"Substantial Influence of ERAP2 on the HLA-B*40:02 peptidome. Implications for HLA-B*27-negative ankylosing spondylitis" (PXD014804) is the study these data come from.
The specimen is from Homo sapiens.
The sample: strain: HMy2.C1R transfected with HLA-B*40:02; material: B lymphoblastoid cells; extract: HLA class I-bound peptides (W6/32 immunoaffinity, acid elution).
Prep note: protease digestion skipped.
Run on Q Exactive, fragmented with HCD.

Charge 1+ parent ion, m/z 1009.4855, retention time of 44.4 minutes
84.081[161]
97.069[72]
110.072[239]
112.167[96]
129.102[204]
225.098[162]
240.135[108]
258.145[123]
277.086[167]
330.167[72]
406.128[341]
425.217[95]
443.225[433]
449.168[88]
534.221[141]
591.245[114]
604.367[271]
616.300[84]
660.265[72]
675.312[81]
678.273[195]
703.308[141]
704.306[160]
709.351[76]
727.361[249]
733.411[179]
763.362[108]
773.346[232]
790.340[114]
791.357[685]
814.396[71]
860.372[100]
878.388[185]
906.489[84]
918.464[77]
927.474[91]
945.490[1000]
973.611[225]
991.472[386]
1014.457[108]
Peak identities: 945.490: precursor-CH4SO, 791.357: b7, 991.472: precursor-H2O, 406.128: b3, 604.367: y6, 727.361: b7-CH4SO, 773.346: b7-H2O, 678.273: b6, 878.388: b8, 733.411: y7, 277.086: b2, 84.081: imm. K-NH3, 534.221: b4, 258.145: int(EK), 591.245: b5, 763.362: a7, 240.135: int(EK-H2O), 860.372: b8-H2O, 660.265: b6-H2O, 814.396: b8-CH4SO
Match: M(+15.99)EEKGSISL
Conf.: 0.99
Modified residues: oxidation on M1 | Chemical formula: C41H72N10O17S | Monoisotopic mass: 1008.4798 Da | Intensity explained: 64% | Protein match: Probable E3 ubiquitin-protein ligase HERC1 (HERC1, Q15751) | Residues: 1651-1659 | Precursor neutral mass: 1008.478 Da | Order taken from the database: M1-E2